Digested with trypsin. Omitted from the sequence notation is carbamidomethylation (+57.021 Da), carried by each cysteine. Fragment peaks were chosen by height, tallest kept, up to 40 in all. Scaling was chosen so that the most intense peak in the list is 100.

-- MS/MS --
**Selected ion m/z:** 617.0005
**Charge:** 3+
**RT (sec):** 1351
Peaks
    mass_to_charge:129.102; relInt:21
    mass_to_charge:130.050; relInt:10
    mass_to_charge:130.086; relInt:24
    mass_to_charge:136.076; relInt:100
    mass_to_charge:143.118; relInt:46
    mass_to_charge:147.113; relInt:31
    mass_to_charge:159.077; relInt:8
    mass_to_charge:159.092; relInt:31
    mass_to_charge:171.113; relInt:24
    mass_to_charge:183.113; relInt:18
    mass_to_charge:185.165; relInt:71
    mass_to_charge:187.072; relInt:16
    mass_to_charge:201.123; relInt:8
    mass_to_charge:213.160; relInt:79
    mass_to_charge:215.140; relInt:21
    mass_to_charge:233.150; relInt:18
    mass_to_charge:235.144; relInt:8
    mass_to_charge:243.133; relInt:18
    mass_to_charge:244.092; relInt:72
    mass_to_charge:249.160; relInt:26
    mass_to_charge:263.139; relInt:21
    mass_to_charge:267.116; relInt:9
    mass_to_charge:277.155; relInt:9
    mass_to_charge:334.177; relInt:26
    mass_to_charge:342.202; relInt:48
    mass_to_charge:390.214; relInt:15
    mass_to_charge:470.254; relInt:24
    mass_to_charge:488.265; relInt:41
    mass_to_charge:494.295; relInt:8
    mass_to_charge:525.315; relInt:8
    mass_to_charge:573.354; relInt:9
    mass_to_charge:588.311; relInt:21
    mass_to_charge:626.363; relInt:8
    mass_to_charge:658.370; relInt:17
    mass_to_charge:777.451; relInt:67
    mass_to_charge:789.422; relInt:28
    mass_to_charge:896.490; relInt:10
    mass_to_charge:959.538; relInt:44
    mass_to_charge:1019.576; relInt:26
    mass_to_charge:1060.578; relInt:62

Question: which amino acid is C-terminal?
K (lysine).

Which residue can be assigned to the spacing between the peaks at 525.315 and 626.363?
Observed difference: 101.048. Matching residue: threonine (T). Residue mass: 101.048.

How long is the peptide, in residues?
17 residues.

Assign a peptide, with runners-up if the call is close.
GGEVAVYLTGLYTHQIK
Confidence: 99%

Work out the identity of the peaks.
129.102 (y1-H2O); 130.086 (y1-NH3); 136.076 (Imm-Y); 147.113 (y1); 244.092 (b3); 334.177 (int(AVY)); 525.315 (y4); 626.363 (y5); 789.422 (b8); 896.490 (y16 2+); 959.538 (y8); 1060.578 (b11)
Apparently also in the isolation window: VLEIPSVFVTK/2 at m/z 616.37, with 213.160 (b2); 342.202 (b3); 494.295 (y4); 777.451 (y7); 1019.576 (y9)